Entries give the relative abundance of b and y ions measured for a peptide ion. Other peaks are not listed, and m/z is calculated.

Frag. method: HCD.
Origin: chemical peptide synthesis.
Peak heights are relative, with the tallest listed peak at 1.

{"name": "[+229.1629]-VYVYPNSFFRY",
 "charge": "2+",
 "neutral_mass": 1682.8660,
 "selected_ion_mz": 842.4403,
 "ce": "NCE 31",
 "Mz": [329.239,338.182,485.251,492.302,547.259,591.370,632.319,719.351,751.903,754.434,930.447,965.529,1052.561,1093.510,1192.579,1199.630,1346.698,1355.642],
 "I": [1.00,0.04,0.04,0.65,0.01,0.64,0.04,0.04,0.22,0.68,0.38,0.05,0.08,0.26,0.24,0.06,0.02,0.43],
 "ann": ["b1","y2","y3","b2","y8++","b3","y4","y5","b10++","b4","y7","b6","b7","y8","y9","b8","b9","y10"]}

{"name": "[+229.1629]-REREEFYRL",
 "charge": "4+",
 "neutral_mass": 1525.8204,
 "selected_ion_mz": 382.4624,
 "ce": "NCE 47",
 "Mz": [132.102,193.639,224.477,258.161,267.491,288.203,310.505,336.211,338.179,359.528,386.271,400.732,451.266,465.254,515.314,598.335,856.420],
 "I": [0.05,0.25,0.12,0.78,0.16,0.24,0.18,0.08,1.00,0.01,0.05,0.05,0.23,0.05,0.09,0.06,0.01],
 "ann": ["y1","b1++","b3+++","b2++","b4+++","y2","b5+++","b3++","y7+++","b6+++","b1","b4++","y3","b5++","b2","y4","y6"]}

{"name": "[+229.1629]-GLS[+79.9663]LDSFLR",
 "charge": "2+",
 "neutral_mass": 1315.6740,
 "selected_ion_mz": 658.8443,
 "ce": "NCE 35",
 "Mz": [175.119,287.192,288.203,400.276,435.271,522.303,637.330,750.414,795.385],
 "I": [0.50,0.11,0.07,0.13,0.05,1.00,0.07,0.19,0.10],
 "ann": ["y1","b1","y2","b2","y3","y4","y5","y6","b5"]}

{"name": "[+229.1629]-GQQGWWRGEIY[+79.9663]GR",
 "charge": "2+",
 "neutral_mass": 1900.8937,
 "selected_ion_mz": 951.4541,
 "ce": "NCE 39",
 "Mz": [175.119,232.140,287.192,415.250,475.170,543.309,564.799,588.254,593.309,600.330,657.831,680.303,714.373,717.297,774.318,786.410,835.888,864.398,930.419,972.489,1116.499,1128.590,1314.654,1359.599],
 "I": [0.76,0.27,0.56,0.77,0.33,0.71,0.28,0.63,0.07,0.70,0.81,0.08,0.27,0.09,1.00,0.83,0.08,0.38,0.16,0.35,0.06,0.14,0.20,0.07],
 "ann": ["y1","y2","b1","b2","y3","b3","b7++","y4","b8++","b4","b9++","y10++","b10++","y5","y6","b5","b11++","b12++","y7","b6","y8","b7","b9","y10"]}

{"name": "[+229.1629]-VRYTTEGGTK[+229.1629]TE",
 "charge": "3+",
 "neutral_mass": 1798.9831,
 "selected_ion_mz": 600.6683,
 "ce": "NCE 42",
 "Mz": [148.060,243.174,249.108,324.705,329.239,375.229,425.753,485.340,490.274,518.785,547.296,597.819,606.366,648.403,707.414,736.383,749.451,764.435,776.448,821.457,850.498,950.499,979.541,1036.562,1051.547,1093.584,1152.595,1194.632,1315.658,1471.759],
 "I": [0.18,0.29,0.25,0.02,0.24,0.04,0.07,0.11,0.30,0.12,0.15,0.12,0.48,0.03,0.21,0.08,0.08,0.24,0.03,1.00,0.04,0.22,0.13,0.06,0.14,0.14,0.07,0.23,0.08,0.06],
 "ann": ["y1","b2++","y2","b3++","b1","b4++","b5++","b2","b6++","b7++","b8++","b9++","y3","b3","y4","y11++","b4","y5","b10++","y6","b5","y7","b6","b7","y8","b8","y9","b9","y10","y11"]}